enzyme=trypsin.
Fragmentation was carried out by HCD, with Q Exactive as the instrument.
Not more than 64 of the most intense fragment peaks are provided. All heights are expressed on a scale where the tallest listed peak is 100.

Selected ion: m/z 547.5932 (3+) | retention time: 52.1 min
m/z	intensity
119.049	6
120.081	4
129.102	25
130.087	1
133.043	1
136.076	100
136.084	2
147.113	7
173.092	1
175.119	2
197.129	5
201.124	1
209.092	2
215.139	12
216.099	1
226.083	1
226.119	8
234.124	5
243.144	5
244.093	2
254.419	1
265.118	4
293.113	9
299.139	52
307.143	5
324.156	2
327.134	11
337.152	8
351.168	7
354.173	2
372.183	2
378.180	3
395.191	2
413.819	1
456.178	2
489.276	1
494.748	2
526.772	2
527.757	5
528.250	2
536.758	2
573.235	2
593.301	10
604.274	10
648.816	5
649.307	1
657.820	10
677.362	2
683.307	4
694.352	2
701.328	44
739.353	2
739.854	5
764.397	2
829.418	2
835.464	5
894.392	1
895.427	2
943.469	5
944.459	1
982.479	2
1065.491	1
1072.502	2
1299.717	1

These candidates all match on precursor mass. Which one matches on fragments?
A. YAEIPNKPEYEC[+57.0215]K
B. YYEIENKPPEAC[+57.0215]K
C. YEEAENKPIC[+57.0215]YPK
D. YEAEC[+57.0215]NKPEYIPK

B, sequence YYEIENKPPEAC[+57.0215]K.

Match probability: 99%
Fragment assignments: y1-H2O (129.102) | y1-NH3 (130.087) | immonium C(cam) (133.043) | immonium Y (136.076) | y1 (147.113) | EN-CO internal (216.099) | EN-H2O internal (226.083) | NK internal (243.144) | EN internal (244.093) | YE-CO internal (265.118) | YE internal (293.113) | a2 (299.139) | y2 (307.143) | PPE internal (324.156) | b2 (327.134) | y6++ (351.168) | y3 (378.180) | PPEA internal (395.191) | b3 (456.178) | y9-H2O++ (527.757) | y9++ (536.758) | y10++ (593.301) | y5 (604.274) | y11-H2O++ (648.816) | y11-NH3++ (649.307) | y11++ (657.820) | y6 (701.328) | y12++ (739.353) | y7 (829.418) | y8 (943.469) | y9 (1072.502)